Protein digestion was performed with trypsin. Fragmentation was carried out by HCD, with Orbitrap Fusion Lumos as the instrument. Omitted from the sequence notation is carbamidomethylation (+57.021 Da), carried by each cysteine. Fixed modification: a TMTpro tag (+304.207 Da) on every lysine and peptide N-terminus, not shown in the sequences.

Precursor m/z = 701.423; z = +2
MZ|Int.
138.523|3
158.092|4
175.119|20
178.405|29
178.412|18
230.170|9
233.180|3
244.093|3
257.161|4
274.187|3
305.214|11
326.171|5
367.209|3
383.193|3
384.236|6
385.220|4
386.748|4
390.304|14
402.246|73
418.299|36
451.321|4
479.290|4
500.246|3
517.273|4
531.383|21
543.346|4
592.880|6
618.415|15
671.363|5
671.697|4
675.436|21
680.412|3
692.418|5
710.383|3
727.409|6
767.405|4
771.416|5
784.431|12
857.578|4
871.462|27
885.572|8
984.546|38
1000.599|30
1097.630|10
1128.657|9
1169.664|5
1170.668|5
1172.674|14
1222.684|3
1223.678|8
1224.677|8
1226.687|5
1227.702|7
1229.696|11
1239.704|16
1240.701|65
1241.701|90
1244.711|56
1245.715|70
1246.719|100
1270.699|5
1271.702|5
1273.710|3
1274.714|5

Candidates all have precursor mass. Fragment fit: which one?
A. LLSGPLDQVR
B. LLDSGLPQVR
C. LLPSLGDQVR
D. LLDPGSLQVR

A

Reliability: confident
Fragment ions: [(402.246, "y3"), (984.546, "y9"), (418.299, "b1"), (1000.599, "b7"), (871.462, "y8"), (675.436, "b4"), (531.383, "b2"), (175.119, "y1"), (618.415, "b3"), (390.304, "a1"), (784.431, "y7"), (305.214, "cleaved tag"), (1128.657, "b8"), (885.572, "b6"), (727.409, "y6"), (384.236, "y3-H2O"), (326.171, "internal-PLD"), (692.418, "precursor-H2O(2+)"), (385.220, "y3-NH3"), (517.273, "y4"), (158.092, "y1-NH3"), (257.161, "y2-NH3"), (767.405, "y7-NH3"), (857.578, "a6"), (500.246, "y4-NH3"), (274.187, "y2"), (710.383, "y6-NH3"), (383.193, "internal-GPLD")]